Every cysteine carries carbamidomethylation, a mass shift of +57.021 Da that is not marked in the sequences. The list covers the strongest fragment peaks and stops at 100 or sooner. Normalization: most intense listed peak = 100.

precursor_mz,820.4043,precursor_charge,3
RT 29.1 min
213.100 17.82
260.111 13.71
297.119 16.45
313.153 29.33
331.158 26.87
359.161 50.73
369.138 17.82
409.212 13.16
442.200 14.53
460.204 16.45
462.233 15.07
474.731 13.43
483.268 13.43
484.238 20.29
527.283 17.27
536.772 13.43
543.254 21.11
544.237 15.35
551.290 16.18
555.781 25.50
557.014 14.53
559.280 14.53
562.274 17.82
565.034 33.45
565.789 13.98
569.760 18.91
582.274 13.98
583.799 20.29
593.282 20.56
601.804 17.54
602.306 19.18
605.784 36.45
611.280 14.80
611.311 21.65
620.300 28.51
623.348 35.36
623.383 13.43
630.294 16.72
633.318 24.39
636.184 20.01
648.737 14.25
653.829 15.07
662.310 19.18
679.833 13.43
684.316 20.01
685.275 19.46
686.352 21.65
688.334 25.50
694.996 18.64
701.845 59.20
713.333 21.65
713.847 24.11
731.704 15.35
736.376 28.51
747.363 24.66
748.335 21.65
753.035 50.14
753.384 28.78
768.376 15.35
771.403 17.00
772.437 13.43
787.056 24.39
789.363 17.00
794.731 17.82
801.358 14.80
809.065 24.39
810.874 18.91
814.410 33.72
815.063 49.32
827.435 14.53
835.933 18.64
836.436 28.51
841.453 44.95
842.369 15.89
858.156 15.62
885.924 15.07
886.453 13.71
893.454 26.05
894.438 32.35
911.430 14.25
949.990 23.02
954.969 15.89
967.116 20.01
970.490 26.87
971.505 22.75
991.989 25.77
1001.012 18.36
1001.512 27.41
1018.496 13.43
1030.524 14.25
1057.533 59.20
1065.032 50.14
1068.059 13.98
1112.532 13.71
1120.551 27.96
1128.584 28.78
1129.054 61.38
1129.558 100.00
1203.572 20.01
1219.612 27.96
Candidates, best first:
1. TTQETIDKTANQASEAFSGFGKK [99%]
Calculated monoisotopic mass: 2458.1976 Da
Matched intensity: 40%
Bond coverage: 13 of 22
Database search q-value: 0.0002
Residues whose order the peaks leave open: K8-T9, A10-N11, A16-F17, S18-K23
Ions assigned: 313.153 b3-H2O, 331.158 b3, 442.200 b4-H2O, 460.204 b4, 536.772 b10-NH3(2+), 555.781 y11-H2O(2+), 593.282 b11-H2O(2+), 602.306 b11(2+), 620.300 y12-NH3(2+), 623.348 y6, 701.845 b13(2+), 753.384 y7-NH3, 789.363 b7, 801.358 b15-NH3(2+), 814.410 p-H2O(3+), 835.933 y16(2+), 836.436 y16(2+) 13C, 841.453 y8, 893.454 y17(2+), 949.990 y18(2+), 970.490 y9, 991.989 y19-NH3(2+), 1018.496 b9, 1057.533 y10, 1065.032 y20(2+), 1120.551 y21-NH3(2+), 1128.584 y11, 1129.054 y21(2+), 1129.558 y21(2+) 13C, 1203.572 b11

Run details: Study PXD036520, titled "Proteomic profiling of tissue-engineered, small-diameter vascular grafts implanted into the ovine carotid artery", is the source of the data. Source organism: Ovis aries. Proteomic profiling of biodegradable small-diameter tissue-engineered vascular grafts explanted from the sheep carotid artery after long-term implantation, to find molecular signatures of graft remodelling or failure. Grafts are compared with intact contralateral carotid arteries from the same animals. Digestion: trypsin. Note that the instrument was timsTOF Pro.